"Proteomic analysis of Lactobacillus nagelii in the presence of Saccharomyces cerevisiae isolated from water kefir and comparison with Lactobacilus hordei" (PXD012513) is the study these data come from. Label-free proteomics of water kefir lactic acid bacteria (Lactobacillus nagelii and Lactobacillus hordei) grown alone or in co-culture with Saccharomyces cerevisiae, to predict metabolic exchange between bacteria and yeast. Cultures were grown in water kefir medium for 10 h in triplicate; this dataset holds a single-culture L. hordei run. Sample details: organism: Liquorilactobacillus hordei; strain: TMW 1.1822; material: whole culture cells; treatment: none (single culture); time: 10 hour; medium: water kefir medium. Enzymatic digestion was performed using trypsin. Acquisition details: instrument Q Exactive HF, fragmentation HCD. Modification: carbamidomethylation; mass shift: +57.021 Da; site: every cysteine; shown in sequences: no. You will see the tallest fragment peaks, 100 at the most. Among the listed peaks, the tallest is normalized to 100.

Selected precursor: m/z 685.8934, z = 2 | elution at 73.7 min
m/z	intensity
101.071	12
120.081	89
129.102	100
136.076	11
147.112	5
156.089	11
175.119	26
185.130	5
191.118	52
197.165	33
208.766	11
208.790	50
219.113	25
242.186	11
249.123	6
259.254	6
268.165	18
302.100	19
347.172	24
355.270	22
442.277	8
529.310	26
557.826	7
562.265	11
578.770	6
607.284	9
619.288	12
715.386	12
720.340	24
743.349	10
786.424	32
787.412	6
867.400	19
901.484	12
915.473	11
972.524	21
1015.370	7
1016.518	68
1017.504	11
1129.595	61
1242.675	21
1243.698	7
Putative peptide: KIITEAWSPLGR (0.99)
Calculated monoisotopic mass: 1369.7718 Da
Precursor mass error: +0.3 ppm
Share of listed intensity explained: 34%
Backbone bonds with an ion: 9 of 11
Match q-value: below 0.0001
Precursor neutral mass: 1369.772 Da
Residues whose order the peaks leave open: P9-G11
Peaks accounted for: 175.119 is y1, 242.186 is b2, 268.165 is internal-PLG, 355.270 is b3, 442.277 is y4, 529.310 is y5, 715.386 is y6, 786.424 is y7, 915.473 is y8, 1016.518 is y9, 1129.595 is y10, 1242.675 is y11